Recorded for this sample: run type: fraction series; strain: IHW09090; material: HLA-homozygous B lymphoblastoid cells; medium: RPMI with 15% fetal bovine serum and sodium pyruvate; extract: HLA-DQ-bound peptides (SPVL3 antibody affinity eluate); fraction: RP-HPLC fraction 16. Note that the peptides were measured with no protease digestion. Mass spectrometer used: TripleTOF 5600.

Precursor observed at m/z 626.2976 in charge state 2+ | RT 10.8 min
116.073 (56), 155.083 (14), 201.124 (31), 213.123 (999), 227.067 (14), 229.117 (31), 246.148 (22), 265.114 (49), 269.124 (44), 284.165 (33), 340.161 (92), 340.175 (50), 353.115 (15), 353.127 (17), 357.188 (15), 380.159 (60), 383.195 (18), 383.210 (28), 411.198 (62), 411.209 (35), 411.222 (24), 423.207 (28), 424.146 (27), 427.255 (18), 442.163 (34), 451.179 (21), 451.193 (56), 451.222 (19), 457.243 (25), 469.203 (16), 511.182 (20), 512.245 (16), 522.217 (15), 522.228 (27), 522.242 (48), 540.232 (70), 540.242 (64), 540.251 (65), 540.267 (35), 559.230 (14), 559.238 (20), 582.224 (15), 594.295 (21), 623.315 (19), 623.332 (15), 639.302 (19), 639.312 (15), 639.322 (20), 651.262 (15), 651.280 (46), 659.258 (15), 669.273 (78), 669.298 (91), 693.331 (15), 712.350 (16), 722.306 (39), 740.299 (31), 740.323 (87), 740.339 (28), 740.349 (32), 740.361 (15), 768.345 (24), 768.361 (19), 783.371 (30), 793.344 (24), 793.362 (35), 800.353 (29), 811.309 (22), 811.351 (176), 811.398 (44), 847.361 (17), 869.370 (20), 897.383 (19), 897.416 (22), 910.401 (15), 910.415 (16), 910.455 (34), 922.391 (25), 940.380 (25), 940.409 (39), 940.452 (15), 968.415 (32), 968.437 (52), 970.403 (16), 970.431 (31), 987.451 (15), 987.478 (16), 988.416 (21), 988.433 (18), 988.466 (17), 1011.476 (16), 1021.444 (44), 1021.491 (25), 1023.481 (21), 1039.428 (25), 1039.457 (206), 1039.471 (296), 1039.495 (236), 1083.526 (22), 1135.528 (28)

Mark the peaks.
213.123,y2 +PP
284.165,y3 +A
1023.481,y12
229.117,b2 +VE
383.195,b4 +PG
639.312,b8
768.345,b9 +E
897.383,b10 +E
968.437,b11 +A
1039.471,b12 +A
1021.444,b12-H2O
201.124,a2
740.361,a9
1011.476,a12
269.124,int. PGGG
340.161,int. PGGGA
411.198,int. PGGGAA

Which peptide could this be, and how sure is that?
VEPGGGAAEEAAPP (very high, 99%)

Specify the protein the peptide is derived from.
Metal transporter CNNM3 (CNNM3, Q8NE01), residues 121 to 134.

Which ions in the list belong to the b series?
b2, b4, b8, b9, b10, b11 and b12.

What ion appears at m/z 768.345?
The ion observed at m/z 768.345 is b9. It represents the first 9 residues (VEPGGGAAE), charge 1+.

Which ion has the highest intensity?
Ion: y2. m/z: 213.123. Corresponds to the last 2 residues (PP), charge 1+.